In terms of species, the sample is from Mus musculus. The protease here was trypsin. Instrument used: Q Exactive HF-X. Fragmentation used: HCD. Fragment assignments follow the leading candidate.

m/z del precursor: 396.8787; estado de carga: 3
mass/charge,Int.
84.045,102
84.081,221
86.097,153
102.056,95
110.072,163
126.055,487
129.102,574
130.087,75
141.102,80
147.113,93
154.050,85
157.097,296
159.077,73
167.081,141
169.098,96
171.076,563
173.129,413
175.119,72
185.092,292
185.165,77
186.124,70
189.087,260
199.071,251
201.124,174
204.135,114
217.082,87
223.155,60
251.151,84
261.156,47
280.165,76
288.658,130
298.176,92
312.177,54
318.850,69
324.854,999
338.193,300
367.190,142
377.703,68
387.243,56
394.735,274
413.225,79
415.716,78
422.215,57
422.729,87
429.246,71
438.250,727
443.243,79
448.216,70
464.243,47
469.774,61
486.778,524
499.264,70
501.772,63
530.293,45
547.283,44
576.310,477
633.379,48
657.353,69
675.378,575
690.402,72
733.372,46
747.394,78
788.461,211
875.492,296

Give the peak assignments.
m/z 84.05: imm. E-H2O
m/z 84.08: imm. K-NH3
m/z 86.10: imm. L/I
m/z 102.06: a1+
m/z 129.10: y1-H2O+
m/z 130.09: y1-NH3+
m/z 147.11: y1+
m/z 157.10: int SP-CO
m/z 167.08: int SP-H2O
m/z 173.13: int SL-CO
m/z 185.09: int SP
m/z 186.12: y2-H2O+
m/z 189.09: a2+
m/z 199.07: b2-H2O+
m/z 201.12: int SL
m/z 204.14: y2+
m/z 217.08: b2+
m/z 280.17: int PSL-H2O
m/z 288.66: y5++
m/z 298.18: int PSL
m/z 324.85: y9+++
m/z 338.19: y6++
m/z 394.74: y7++
m/z 429.25: y8-H2O++
m/z 438.25: y8++
m/z 486.78: y9++
m/z 530.29: y10++
m/z 576.31: y5+
m/z 675.38: y6+
m/z 788.46: y7+
m/z 875.49: y8+

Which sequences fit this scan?
ESPSLVSREGK (confidence 0.99)